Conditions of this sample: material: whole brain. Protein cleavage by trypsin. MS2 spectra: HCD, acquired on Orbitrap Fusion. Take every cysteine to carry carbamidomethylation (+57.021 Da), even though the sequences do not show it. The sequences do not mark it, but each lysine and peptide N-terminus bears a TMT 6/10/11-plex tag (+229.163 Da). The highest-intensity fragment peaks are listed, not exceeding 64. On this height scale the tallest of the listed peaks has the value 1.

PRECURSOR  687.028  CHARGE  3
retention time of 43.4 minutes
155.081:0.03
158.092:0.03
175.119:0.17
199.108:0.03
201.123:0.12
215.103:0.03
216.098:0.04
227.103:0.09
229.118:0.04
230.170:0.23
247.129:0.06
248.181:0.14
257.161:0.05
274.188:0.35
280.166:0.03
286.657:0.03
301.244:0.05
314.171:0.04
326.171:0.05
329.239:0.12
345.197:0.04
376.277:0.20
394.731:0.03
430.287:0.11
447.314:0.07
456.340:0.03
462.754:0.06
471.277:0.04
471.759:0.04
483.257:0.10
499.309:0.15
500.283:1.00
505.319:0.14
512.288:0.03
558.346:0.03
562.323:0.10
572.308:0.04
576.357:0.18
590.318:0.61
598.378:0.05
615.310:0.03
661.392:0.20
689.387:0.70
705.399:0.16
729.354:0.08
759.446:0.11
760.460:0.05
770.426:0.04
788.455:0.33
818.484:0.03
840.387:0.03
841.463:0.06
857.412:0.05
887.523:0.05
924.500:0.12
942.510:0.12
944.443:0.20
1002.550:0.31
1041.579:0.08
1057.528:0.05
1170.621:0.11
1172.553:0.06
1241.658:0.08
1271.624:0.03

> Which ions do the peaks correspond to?
y1-NH3 158.092
y1 175.119
PE-CO internal 199.108
IS internal 201.123
VD internal 215.103
SQ internal 216.098
PE internal 227.103
DI internal 229.118
intact tag 230.170
y2-NH3 257.161
y2 274.188
a1 301.244
VVD internal 314.171
PEV internal 326.171
b1 329.239
b2 430.287
y4-NH3 483.257
y4 500.283
a3 562.323
b3-H2O 572.308
b3 590.318
y5 615.310
a4 661.392
b4 689.387
y6 729.354
a5 760.460
b5 788.455
y7-NH3 840.387
y7 857.412
b6 887.523
y8 944.443
b7 1002.550
y9 1057.528
y10 1172.553
y11 1271.624

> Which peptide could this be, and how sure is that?
VTCVVVDISQNDPEVR - 99%

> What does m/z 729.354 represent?
The signal at m/z 729.354 corresponds to y6, namely the last 6 residues (NDPEVR), charge 1+.